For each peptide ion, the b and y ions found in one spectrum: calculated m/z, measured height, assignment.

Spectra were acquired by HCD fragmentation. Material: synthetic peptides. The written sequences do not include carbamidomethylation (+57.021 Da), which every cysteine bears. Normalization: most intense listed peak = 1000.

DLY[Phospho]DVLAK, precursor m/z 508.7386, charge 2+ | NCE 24
147.113	130 [y1+]
218.150	170 [y2+]
229.118	250 [b2+]
331.234	110 [y3+]
430.302	60 [y4+]
451.225	160 [y7++]
472.148	50 [b3+]
545.329	130 [y5+]
587.175	60 [b4+]
686.243	50 [b5+]
788.359	1000 [y6+]
799.327	30 [b6+]
870.365	20 [b7+]

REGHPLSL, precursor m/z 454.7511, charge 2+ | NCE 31
110.071	10 [imm(H)]
132.102	20 [y1+]
219.134	60 [y2+]
240.619	90 [b4++]
289.146	130 [b5++]
343.172	30 [b3+]
345.688	90 [b6++]
389.204	70 [b7++]
429.271	50 [y4+]
480.231	1000 [b4+]
577.284	10 [b5+]
690.368	30 [b6+]

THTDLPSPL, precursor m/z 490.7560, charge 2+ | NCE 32
132.102	20 [y1+]
229.155	1000 [y2+]
239.114	240 [b2+]
316.187	40 [y3+]
340.162	60 [b3+]
413.239	10 [y4+]
455.188	200 [b4+]
568.273	360 [b5+]
665.325	20 [b6+]
752.357	100 [b7+]

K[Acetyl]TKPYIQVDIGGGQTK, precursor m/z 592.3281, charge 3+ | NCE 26
147.113	20 [y1+]
248.160	40 [y2+]
272.160	20 [b2+]
330.687	100 [y7++]
387.231	200 [b6++]
400.255	180 [b3+]
433.241	20 [y4+]
437.735	30 [y9++]
451.261	240 [b7++]
490.262	170 [y5+]
497.308	30 [b4+]
500.795	90 [b8++]
501.764	40 [y10++]
547.283	1000 [y6+]
558.306	80 [y11++]
614.850	50 [b10++]
643.361	30 [b11++]
660.367	780 [y7+]
688.364	50 [y13++]
773.456	420 [b6+]
775.394	740 [y8+]
874.463	420 [y9+]
901.514	380 [b7+]
1000.583	60 [b8+]
1002.521	80 [y10+]
1115.605	330 [y11+]

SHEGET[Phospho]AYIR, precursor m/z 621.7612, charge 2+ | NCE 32
175.119	160 [y1+]
225.098	1000 [b2+]
288.203	50 [y2+]
354.141	310 [b3+]
451.266	60 [y3+]
522.303	160 [y4+]
540.205	30 [b5+]
578.245	70 [y9++]
889.382	150 [y7+]
1018.424	90 [y8+]

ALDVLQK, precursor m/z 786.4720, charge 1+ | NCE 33
147.113	150 [y1+]
185.128	130 [b2+]
275.171	310 [y2+]
300.155	1000 [b3+]
388.255	550 [y3+]
399.224	940 [b4+]
487.324	240 [y4+]
512.308	270 [b5+]
602.351	110 [y5+]

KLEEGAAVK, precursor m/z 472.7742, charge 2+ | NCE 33
147.113	979 [y1+]
242.186	64 [b2+]
246.181	255 [y2+]
317.218	128 [y3+]
371.229	85 [b3+]
388.255	64 [y4+]
445.277	192 [y5+]
628.330	170 [b6+]
699.367	511 [b7+]
703.362	1000 [y7+]
798.436	192 [b8+]
816.446	936 [y8+]